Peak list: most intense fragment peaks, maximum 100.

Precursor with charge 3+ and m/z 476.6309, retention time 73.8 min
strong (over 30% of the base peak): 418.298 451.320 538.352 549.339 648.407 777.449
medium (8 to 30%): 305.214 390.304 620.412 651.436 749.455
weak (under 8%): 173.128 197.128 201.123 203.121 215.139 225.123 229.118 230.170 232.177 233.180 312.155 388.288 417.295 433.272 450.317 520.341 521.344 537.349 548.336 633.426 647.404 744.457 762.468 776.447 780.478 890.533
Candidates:
  [TMTpro]-LMVELSK[TMTpro]	0.99
Modifications: a TMTpro tag on the N-terminus and a TMTpro tag on K7 | Elemental formula: C52[13C]14H116N10[15N]4O17S | Calculated mass: 1426.8715 Da | Intensity explained: 92% | Bonds covered: 6 of 6 | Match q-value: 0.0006
Peak identities: 549.339 -> b2 | 538.352 -> y2 | 777.449 -> b4 | 648.407 -> b3 | 418.298 -> b1 | 451.320 -> y1 | 651.436 -> y3 | 749.455 -> a4 | 305.214 -> cleaved tag | 620.412 -> a3 | 390.304 -> a1 | 780.478 -> y4 | 521.344 -> a2 | 762.468 -> y4-H2O | 520.341 -> y2-H2O | 201.123 -> int(LS) | 229.118 -> int(VE) | 633.426 -> y3-H2O | 173.128 -> int(LS-CO) | 890.533 -> b5

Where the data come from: This sample is of Rattus norvegicus origin. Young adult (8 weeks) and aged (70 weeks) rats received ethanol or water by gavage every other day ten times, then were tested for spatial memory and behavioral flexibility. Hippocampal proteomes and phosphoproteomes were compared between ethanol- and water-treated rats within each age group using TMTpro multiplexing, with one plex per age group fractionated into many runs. Recorded for this sample: material: hippocampus; time: aged (70 weeks old at start); tmt mix: ethanol gavage and water gavage rats; fraction: 14. The digestion used trypsin. Measured on Q Exactive HF.